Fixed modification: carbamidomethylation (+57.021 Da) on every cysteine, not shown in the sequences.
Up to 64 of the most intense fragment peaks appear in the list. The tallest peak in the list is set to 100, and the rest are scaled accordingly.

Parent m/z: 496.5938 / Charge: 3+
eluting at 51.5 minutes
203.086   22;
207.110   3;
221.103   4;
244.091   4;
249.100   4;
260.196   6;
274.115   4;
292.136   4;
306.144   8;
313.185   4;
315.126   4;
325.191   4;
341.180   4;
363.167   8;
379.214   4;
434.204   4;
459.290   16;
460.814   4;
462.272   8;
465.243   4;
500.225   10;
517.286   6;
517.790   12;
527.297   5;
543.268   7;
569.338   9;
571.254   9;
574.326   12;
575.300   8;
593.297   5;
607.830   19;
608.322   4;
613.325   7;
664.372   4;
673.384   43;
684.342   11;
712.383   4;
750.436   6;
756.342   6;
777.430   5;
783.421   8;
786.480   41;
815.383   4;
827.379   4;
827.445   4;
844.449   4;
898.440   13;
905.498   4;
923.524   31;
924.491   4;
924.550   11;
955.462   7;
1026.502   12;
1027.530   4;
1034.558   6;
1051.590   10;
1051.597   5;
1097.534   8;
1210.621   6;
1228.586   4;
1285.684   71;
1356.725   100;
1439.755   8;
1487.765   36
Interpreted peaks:
mz,ion
203.086,b2
244.091,internal DQ
260.196,y2
306.144,internal AAY
313.185,internal QAI
363.167,internal AYQ
434.204,internal AAYQ
459.290,y4
462.272,y8++
465.243,internal HLVD
500.225,internal AYQH
517.286,y9-H2O++
517.790,y9-NH3++
574.326,y5
607.830,y10++
673.384,y6
786.480,y7
815.383,b7
923.524,y8
1034.558,y9-NH3
1051.590,y9
1228.586,b11
1285.684,y11
1356.725,y12
1487.765,parent
Likeliest peptide: MAAYQHLVDQAIK (0.99)
Calculated mass: 1486.7602 Da; Share of listed intensity explained: 68%; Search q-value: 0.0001; Measured neutral mass: 1486.760 Da; Stretches of unproven order: Q10-A11, I12-K13

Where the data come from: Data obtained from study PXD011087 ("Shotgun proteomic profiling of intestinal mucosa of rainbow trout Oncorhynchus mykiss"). The sample material stems from Oncorhynchus mykiss. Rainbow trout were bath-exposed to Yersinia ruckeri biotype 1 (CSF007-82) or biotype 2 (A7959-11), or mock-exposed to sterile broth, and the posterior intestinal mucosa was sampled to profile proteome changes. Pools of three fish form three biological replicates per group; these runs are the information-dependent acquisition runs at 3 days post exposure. The sample: material: posterior intestinal mucosa; treatment: mock exposure (sterile tryptic soya broth); time: 3 days post exposure; extract: FASP tryptic digest. Proteins were subjected to digestion with trypsin. Acquisition was done on TripleTOF 5600.